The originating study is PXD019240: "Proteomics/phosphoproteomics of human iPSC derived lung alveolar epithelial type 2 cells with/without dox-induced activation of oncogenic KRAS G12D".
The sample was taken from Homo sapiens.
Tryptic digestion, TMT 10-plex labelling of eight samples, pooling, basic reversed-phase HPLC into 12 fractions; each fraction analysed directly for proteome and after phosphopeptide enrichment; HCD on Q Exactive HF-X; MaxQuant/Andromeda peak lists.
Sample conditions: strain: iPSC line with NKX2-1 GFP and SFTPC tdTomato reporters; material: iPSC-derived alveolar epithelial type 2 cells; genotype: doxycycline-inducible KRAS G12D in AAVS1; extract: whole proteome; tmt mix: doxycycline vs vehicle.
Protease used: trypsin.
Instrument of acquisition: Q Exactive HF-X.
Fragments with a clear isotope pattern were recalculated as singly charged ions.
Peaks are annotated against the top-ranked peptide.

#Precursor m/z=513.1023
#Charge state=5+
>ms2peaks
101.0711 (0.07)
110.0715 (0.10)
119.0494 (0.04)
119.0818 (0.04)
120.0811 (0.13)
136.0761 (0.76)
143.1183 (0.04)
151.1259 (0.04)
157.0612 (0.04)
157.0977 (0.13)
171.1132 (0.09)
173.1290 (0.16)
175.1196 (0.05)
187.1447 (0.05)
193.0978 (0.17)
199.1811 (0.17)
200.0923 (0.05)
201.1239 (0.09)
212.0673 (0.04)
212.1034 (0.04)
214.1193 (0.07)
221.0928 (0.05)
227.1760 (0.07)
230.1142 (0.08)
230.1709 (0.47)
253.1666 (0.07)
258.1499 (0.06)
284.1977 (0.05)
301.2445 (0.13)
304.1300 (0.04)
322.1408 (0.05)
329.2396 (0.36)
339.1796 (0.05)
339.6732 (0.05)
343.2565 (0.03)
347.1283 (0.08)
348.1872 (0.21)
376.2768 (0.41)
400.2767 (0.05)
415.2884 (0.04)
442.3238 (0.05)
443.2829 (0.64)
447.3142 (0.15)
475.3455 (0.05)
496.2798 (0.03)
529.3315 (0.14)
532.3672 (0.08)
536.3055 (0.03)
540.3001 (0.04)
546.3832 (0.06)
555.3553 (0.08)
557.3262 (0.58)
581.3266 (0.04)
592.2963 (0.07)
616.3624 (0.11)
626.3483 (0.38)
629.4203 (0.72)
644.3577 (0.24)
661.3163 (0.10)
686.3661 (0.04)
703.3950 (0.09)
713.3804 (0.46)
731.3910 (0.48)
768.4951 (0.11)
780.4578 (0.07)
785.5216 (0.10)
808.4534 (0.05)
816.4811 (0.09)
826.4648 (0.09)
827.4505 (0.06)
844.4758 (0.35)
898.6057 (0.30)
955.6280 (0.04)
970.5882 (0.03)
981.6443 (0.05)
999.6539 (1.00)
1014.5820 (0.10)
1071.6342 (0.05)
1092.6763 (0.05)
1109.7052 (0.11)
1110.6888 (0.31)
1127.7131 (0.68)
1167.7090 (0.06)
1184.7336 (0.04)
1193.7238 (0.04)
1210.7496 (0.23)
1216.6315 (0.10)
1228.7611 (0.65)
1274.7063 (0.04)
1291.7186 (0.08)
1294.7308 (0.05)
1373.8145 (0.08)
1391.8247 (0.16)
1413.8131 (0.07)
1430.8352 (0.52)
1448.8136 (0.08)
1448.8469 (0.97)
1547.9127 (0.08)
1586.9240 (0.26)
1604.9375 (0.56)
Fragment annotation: 376.2768 (y1), 475.3455 (y2), 532.3672 (y3), 629.4203 (y4), 785.5216 (y5), 898.6057 (y6), 999.6539 (y7), 1127.7131 (y8), 1228.7611 (y9), 1391.8247 (y10), 1448.8469 (y11), 1547.9127 (y12), 1604.9375 (y13), 329.2396 (b1), 443.2829 (b2), 557.3262 (b3), 644.3577 (b4), 731.3910 (b5), 844.4758 (b6), 1014.5820 (b8), 768.4951 (y5-NH3), 981.6443 (y7-H2O), 1109.7052 (y8-H2O), 1110.6888 (y8-NH3), 555.3553 (y8-H2O²⁺), 1210.7496 (y9-H2O), 1373.8145 (y10-H2O), 1430.8352 (y11-H2O), 1586.9240 (y13-H2O), 540.3001 (b3-NH3), 626.3483 (b4-H2O), 713.3804 (b5-H2O), 826.4648 (b6-H2O), 827.4505 (b6-NH3), 301.2445 (a1), 415.2884 (a2), 529.3315 (a3), 616.3624 (a4), 703.3950 (a5), 816.4811 (a6), 143.1183 (internal-IG-CO), 157.0977 (internal-GV), 171.1132 (internal-IG), 173.1290 (internal-SL-CO), 193.0978 (internal-GY-CO), 199.1811 (internal-LI-CO), 201.1239 (internal-SL), 212.1034 (internal-TQ-H2O), 214.1193 (internal-GVG), 221.0928 (internal-GY), 227.1760 (internal-LI), 230.1142 (internal-TQ), 284.1977 (internal-LIG), 304.1300 (internal-GYT-H2O), 322.1408 (internal-GYT), 101.0711 (imm. Q), 136.0761 (imm. Y), 230.1709 (intact tag)
Candidate: [TMT6plex]-VNNSSLIGVGYTQTLRPGVK[TMT6plex] 99%
Modifications: a TMT 6/10/11-plex tag on the N-terminus and a TMT 6/10/11-plex tag on K20
Chemical formula: C108[13C]8H195N29[15N]2O33
Theoretical neutral mass: 2560.4743 Da
Precursor error: +0.3 ppm
Cleavages seen: 19 of 19
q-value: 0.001
Protein: Non-selective voltage-gated ion channel VDAC2 (VDAC2, P45880)
Residues: 248-267
Precursor neutral mass: 2560.475 Da